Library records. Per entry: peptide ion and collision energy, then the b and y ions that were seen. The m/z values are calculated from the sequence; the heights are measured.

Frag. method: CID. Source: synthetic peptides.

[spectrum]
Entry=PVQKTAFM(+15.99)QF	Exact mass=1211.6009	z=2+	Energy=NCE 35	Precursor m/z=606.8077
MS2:
mz=197.128 rel=40 id=b2
mz=277.668 rel=30 id=b5^2
mz=294.145 rel=20 id=y2
mz=313.187 rel=100 id=b6^2
mz=325.187 rel=20 id=b3
mz=441.180 rel=40 id=y3
mz=460.239 rel=70 id=b8^2
mz=508.747 rel=90 id=y8^2
mz=524.268 rel=100 id=b9^2
mz=554.330 rel=10 id=b5
mz=919.471 rel=20 id=b8

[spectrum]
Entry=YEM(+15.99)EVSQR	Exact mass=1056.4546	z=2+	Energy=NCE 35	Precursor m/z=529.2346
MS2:
mz=175.119 rel=5 id=y1
mz=293.113 rel=45 id=b2
mz=303.178 rel=9 id=y2
mz=383.182 rel=26 id=y6^2
mz=390.210 rel=97 id=y3
mz=440.149 rel=26 id=b3
mz=447.703 rel=8 id=y7^2
mz=489.278 rel=31 id=y4
mz=569.191 rel=15 id=b4
mz=618.321 rel=50 id=y5
mz=668.260 rel=28 id=b5
mz=755.292 rel=5 id=b6
mz=765.356 rel=100 id=y6
mz=883.350 rel=4 id=b7
mz=894.399 rel=5 id=y7

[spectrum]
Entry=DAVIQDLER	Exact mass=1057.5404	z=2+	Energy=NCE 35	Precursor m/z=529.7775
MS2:
mz=175.119 rel=5 id=y1
mz=187.071 rel=16 id=b2
mz=286.140 rel=55 id=b3
mz=304.162 rel=10 id=y2
mz=387.211 rel=9 id=y6^2
mz=399.224 rel=31 id=b4
mz=417.246 rel=11 id=y3
mz=436.745 rel=30 id=y7^2
mz=472.264 rel=2 id=y8^2
mz=642.309 rel=5 id=b6
mz=660.331 rel=68 id=y5
mz=755.393 rel=7 id=b7
mz=773.415 rel=100 id=y6
mz=872.484 rel=13 id=y7
mz=884.436 rel=5 id=b8

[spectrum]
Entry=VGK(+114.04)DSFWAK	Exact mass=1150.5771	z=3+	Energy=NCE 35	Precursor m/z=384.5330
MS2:
mz=147.113 rel=8 id=y1
mz=157.097 rel=8 id=b2
mz=200.121 rel=11 id=b3^2
mz=202.618 rel=9 id=y3^2
mz=218.150 rel=10 id=y2
mz=257.635 rel=37 id=b4^2
mz=276.152 rel=13 id=y4^2
mz=301.151 rel=12 id=b5^2
mz=319.668 rel=12 id=y5^2
mz=374.685 rel=32 id=b6^2
mz=377.182 rel=2 id=y6^2
mz=399.235 rel=5 id=b3
mz=404.229 rel=77 id=y3
mz=467.725 rel=9 id=b7^2
mz=498.251 rel=44 id=y7^2
mz=503.243 rel=6 id=b8^2
mz=514.262 rel=8 id=b4
mz=526.762 rel=100 id=y8^2
mz=551.298 rel=35 id=y4
mz=601.294 rel=5 id=b5
mz=638.330 rel=19 id=y5
mz=748.362 rel=5 id=b6
mz=753.357 rel=8 id=y6

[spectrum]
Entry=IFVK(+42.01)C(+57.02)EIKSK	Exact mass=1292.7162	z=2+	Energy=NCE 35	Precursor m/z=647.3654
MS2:
mz=234.145 rel=21 id=y2
mz=261.160 rel=36 id=b2
mz=302.687 rel=2 id=y5^2
mz=345.686 rel=3 id=b5^2
mz=360.228 rel=8 id=b3
mz=362.240 rel=15 id=y3
mz=410.207 rel=1 id=b6^2
mz=466.749 rel=2 id=b7^2
mz=467.755 rel=15 id=y7^2
mz=475.324 rel=23 id=y4
mz=517.289 rel=100 id=y8^2
mz=530.334 rel=15 id=b4
mz=574.313 rel=9 id=b9^2
mz=590.823 rel=81 id=y9^2
mz=604.366 rel=18 id=y5
mz=690.364 rel=7 id=b5
mz=764.397 rel=59 id=y6
mz=819.407 rel=19 id=b6
mz=932.491 rel=36 id=b7
mz=934.503 rel=68 id=y7
mz=1033.571 rel=66 id=y8
mz=1060.586 rel=9 id=b8
mz=1147.618 rel=28 id=b9
mz=1180.639 rel=5 id=y9